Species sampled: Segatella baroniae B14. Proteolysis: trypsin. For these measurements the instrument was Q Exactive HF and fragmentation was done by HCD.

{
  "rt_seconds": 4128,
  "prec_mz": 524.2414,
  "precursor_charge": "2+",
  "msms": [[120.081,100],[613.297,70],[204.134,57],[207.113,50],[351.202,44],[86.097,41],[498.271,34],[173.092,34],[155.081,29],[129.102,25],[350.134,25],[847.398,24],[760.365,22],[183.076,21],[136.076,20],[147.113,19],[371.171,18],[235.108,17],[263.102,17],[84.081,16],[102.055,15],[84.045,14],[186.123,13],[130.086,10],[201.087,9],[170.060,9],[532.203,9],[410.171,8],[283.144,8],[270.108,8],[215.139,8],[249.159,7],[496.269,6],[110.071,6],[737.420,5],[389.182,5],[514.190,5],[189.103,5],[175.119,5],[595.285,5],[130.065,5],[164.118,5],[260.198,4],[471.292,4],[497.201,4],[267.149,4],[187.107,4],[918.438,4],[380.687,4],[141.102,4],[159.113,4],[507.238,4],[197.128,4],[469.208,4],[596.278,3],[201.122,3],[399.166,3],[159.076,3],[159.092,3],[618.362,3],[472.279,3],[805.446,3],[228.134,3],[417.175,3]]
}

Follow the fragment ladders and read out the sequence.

Given a precursor m/z of 524.2414 and a charge of 2+, the neutral mass equals 1046.468 Da.

Here is the y series, read from the C-terminus and starting from water plus a proton (19.018):
y1 147.113: +128.095 = K
y2 204.134: +57.021 = G
y3 351.202: +147.068 = F
y4 498.271: +147.069 = F
y5 613.297: +115.026 = D
y6 760.365: +147.068 = F
y7 847.398: +87.033 = S
y8 918.438: +71.040 = A
The gap from the last y ion to the whole peptide (MH+) is 129.04, which corresponds to E

Calculated mass 1046.471 Da; matched peptide EASFDFFGK.

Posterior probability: 0.99
Fragment ions: 84.045 [imm(E-H2O)]; 84.081 [imm(K-NH3)]; 102.055 [a1]; 120.081 [imm(F)]; 129.102 [y1-H2O]; 130.086 [y1-NH3]; 147.113 [y1]; 159.076 [int(AS)]; 173.092 [a2]; 183.076 [b2-H2O]; 186.123 [y2-H2O]; 187.107 [y2-NH3]; 201.087 [b2]; 204.134 [y2]; 207.113 [int(SF-CO)]; 235.108 [int(SF)]; 263.102 [int(FD)]; 270.108 [b3-H2O]; 350.134 [int(SFD)]; 351.202 [y3]; 380.687 [y6^2+]; 410.171 [int(FDF)]; 417.175 [b4-H2O]; 497.201 [int(SFDF)]; 498.271 [y4]; 532.203 [b5-H2O]; 595.285 [y5-H2O]; 613.297 [y5]; 760.365 [y6]; 847.398 [y7]; 918.438 [y8]